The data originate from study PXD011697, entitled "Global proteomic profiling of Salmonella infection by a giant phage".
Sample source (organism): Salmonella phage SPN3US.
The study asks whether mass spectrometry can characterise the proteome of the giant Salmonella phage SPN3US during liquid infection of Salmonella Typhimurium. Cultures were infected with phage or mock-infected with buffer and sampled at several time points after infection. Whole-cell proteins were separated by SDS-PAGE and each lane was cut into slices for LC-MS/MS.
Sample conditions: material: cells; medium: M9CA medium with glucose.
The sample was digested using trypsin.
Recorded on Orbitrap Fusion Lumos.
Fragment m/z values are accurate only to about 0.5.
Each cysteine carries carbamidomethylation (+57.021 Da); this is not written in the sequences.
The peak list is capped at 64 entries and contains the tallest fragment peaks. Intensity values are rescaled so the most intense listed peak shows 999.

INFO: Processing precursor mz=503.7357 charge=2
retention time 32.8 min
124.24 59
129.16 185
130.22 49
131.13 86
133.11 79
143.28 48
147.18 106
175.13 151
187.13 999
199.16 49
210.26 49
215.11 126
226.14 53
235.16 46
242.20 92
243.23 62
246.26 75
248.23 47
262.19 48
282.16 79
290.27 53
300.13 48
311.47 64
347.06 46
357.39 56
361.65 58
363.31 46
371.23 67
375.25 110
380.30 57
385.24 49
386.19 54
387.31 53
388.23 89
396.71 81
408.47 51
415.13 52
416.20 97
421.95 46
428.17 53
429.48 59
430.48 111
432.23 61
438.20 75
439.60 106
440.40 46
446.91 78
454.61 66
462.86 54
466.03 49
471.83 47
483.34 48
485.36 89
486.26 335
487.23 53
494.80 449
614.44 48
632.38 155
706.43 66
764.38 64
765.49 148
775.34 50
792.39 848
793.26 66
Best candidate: TICEQEAR
Assignment confidence: 0.98
Mods: only the fixed ones
Mass error: +1.9 ppm
Bond coverage: 3 of 7
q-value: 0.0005
Measured neutral mass: 1005.457 Da
Stretches of unproven order: T1-I2, C3-E6
Peak annotations: y(1) (175.13); a(2) (187.13); b(2) (215.11); y(2) (246.26); b(3) or y(3) (375.25); y(6)++ (396.71); y(4)-H2O (485.36); b(4)-H2O or y(4)-NH3 (486.26); prec-H2O++ (494.80); y(5) or b(5) (632.38); y(6)-NH3 (775.34); y(6) (792.39); y(6) isotope (793.26)